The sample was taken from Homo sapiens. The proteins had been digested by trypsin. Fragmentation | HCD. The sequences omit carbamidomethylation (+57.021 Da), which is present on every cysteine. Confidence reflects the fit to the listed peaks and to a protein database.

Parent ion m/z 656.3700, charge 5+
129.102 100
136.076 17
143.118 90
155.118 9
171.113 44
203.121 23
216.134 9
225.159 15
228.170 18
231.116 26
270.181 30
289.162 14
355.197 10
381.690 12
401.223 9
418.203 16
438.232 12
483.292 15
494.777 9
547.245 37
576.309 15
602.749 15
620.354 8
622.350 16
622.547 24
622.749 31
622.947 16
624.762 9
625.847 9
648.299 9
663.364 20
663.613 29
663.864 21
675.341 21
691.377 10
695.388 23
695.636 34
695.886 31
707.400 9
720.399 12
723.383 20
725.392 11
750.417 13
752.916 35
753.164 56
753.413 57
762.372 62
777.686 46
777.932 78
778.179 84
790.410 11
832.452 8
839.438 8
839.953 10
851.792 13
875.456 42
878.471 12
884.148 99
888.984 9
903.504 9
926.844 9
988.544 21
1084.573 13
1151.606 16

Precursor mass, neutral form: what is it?
3276.814 Da, the result of (m/z minus 1.00728) times 5.

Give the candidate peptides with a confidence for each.
GLVMVKPGSIKPHQKVEAQVYILSKEEGGR
Confidence in the match: very high
Competing matches: -

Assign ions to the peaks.
289.162,y3 +GGR
418.203,y4 +E
547.245,y5 +E
675.341,y6 +K
762.372,y7 +S
381.690,y7++
875.456,y8 +L
438.232,y8++
988.544,y9 +I
494.777,y9++
1151.606,y10 +Y
576.309,y10++
625.847,y11++ +V
725.392,y13++ +AQ
839.438,y15++ +VE
1084.573,y19++
723.383,y19+++
851.792,y23+++
884.148,y24+++ +P
926.844,y25+++ +K
622.350,y28^5 +VMV
171.113,b2 +GL
270.181,b3 +V
401.223,b4 +M
143.118,a2
203.121,internal VM-CO
216.134,internal SK
228.170,internal VK
231.116,internal VM
355.197,internal PGSI
483.292,internal PGSIK
136.076,immonium Y
622.547,y28^5 M+1
622.749,y28^5 M+2
622.947,y28^5 M+3